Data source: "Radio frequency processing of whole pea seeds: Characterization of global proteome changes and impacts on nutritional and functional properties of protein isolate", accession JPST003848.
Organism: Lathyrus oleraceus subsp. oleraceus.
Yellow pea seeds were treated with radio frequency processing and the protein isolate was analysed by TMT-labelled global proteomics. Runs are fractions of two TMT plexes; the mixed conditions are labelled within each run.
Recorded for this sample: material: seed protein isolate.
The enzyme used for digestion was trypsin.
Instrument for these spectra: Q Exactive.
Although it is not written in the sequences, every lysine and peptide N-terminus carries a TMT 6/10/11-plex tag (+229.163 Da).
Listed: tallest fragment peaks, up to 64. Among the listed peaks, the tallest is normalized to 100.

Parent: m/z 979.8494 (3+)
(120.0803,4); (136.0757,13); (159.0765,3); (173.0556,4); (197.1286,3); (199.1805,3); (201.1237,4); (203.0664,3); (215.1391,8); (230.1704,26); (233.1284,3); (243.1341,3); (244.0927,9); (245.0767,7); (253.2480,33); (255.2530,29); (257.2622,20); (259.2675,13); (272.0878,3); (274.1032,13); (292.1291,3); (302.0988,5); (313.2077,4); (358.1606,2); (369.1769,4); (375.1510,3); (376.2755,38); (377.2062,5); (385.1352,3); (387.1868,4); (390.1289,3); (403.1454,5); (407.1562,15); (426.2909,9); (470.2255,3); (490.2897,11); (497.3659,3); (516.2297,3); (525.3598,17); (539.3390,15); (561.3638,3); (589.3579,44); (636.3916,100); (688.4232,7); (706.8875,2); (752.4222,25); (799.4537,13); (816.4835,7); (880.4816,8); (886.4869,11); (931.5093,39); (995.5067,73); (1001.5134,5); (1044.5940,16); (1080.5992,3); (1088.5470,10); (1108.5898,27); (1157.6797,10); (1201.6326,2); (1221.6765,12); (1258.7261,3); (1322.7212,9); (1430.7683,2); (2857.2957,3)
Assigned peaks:
y1 +K: 376.2755
y2 +Y: 539.3390
y3 +P: 636.3916
y4 +Y: 799.4537
y5 +S: 886.4869
y6 +D: 1001.5134
y7 +S: 1088.5470
y8 +L: 1201.6326
b1 +M(ox): 377.2062
b2 +L: 490.2897
b3 +V: 589.3579
b4 +Y: 752.4222
b5 +Q: 880.4816
b6 +D: 995.5067
b7 +L: 1108.5898
b8 +L: 1221.6765
b9 +T: 1322.7212
b2-CH4SO: 426.2909
b3-CH4SO: 525.3598
b4-CH4SO: 688.4232
b5-CH4SO: 816.4835
b6-CH4SO: 931.5093
b7-CH4SO: 1044.5940
b8-CH4SO: 1157.6797
b9-CH4SO: 1258.7261
b11-CH4SO: 1430.7683
a3: 561.3638
a7: 1080.5992
int(TG): 159.0765
int(GD): 173.0556
int(LT-H2O): 197.1286
int(LS): 201.1237
int(SD): 203.0664
int(LT): 215.1391
int(EL): 243.1341
int(QD): 244.0927
int(DE): 245.0767
int(TGD): 274.1032
int(YQ): 292.1291
int(GDE): 302.0988
int(DEL): 358.1606
int(LTGD): 387.1868
int(TGDE): 403.1454
int(YQD): 407.1562
Y immonium: 136.0757
intact tag: 230.1704
Call: M(ox)LVYQDLLTGDELLSDSYPYK
Est. probability: 99%
Chemical formula: C128[13C]8H211N25[15N]2O42S | Monoisotopic mass: 2936.5135 Da | Precursor mass error: +4.4 ppm | Explained intensity: 82% | Bonds covered: 17 of 20 | Source protein: Translationally-controlled tumor protein homolog (TCTP, P50906) | Protein positions: 1-21 | Neutral mass: 2936.526 Da | Stretches of unproven order: G10-L13